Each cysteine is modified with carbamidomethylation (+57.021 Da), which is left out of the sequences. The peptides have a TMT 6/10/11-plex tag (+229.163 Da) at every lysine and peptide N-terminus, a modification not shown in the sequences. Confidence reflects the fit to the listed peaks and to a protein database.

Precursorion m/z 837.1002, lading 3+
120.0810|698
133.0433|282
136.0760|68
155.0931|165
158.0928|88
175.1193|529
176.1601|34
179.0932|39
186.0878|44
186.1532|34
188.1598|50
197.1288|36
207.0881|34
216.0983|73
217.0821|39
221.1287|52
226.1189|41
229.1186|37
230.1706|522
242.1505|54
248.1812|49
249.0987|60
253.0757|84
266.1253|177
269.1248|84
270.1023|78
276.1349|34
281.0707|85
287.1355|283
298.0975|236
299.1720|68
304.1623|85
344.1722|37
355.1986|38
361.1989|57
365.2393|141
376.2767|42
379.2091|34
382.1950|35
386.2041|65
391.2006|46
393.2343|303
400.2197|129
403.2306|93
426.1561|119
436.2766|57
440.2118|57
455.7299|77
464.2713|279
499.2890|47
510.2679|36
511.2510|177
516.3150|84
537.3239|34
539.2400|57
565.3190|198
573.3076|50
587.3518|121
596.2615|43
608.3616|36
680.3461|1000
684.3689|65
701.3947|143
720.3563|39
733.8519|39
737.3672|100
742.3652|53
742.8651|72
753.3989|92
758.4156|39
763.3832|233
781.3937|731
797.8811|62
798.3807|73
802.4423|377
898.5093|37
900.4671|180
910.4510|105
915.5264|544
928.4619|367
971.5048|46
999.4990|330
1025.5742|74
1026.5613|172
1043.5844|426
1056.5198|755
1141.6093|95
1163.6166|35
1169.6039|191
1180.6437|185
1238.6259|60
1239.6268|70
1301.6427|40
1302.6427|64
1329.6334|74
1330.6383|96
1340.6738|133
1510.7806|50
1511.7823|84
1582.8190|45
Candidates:
#1 YATDTFAGLCHQLTNALVER, 0.99
PTMs: only the fixed ones | Formula: C107[13C]4H174N29[15N]O34S | Theoretical neutral mass: 2508.2634 Da | Mass error: +6.1 ppm | Share of listed intensity explained: 85% | Bonds covered: 19 of 19 | Order taken from the database: none
Peak assignments: 120.0810 -> F immonium | 133.0433 -> C(cam) immonium | 136.0760 -> Y immonium | 158.0928 -> y_1-NH3 | 175.1193 -> y_1 | 186.0878 -> int. NA | 216.0983 -> int. TN | 217.0821 -> int. TD | 229.1186 -> int. VE | 230.1706 -> tag ion | 242.1505 -> int. QL | 266.1253 -> int. HQ | 270.1023 -> int. CH-CO | 276.1349 -> int. FAG | 287.1355 -> y_2-NH3 | 298.0975 -> int. CH | 299.1720 -> int. NAL | 304.1623 -> y_2 | 365.2393 -> a_1 | 379.2091 -> int. HQL | 386.2041 -> y_3-NH3 | 393.2343 -> b_1 | 400.2197 -> int. LTNA | 403.2306 -> y_3 | 426.1561 -> int. CHQ | 436.2766 -> a_2 | 464.2713 -> b_2 | 499.2890 -> y_4-NH3 | 516.3150 -> y_4 | 537.3239 -> a_3 | 539.2400 -> int. LCHQ | 565.3190 -> b_3 | 587.3518 -> y_5 | 680.3461 -> b_4 | 684.3689 -> y_6-NH3 | 701.3947 -> y_6 | 733.8519 -> b_11^2+ | 753.3989 -> a_5 | 763.3832 -> b_5-H2O | 781.3937 -> b_5 | 797.8811 -> b_12^2+ | 798.3807 -> b_12^2+ 13C | 802.4423 -> y_7 | 900.4671 -> a_6 | 910.4510 -> b_6-H2O | 915.5264 -> y_8 | 928.4619 -> b_6 | 971.5048 -> a_7 | 999.4990 -> b_7 | 1025.5742 -> y_9-H2O | 1026.5613 -> y_9-NH3 | 1043.5844 -> y_9 | 1056.5198 -> b_8 | 1141.6093 -> a_9 | 1163.6166 -> y_10-NH3 | 1169.6039 -> b_9 | 1180.6437 -> y_10 | 1301.6427 -> a_10 | 1302.6427 -> a_10 13C | 1329.6334 -> b_10 | 1330.6383 -> b_10 13C | 1340.6738 -> y_11 | 1510.7806 -> y_13 | 1511.7823 -> y_13 13C

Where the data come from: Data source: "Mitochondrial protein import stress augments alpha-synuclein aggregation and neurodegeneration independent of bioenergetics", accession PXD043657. The sample analysed here came from Mus musculus. Sample details: material: spinal cord, Triton X-100 insoluble fraction; extract: 0.5% Triton X-100 insoluble fraction. Protease for the digest: trypsin. Instrument used: Orbitrap Fusion Lumos.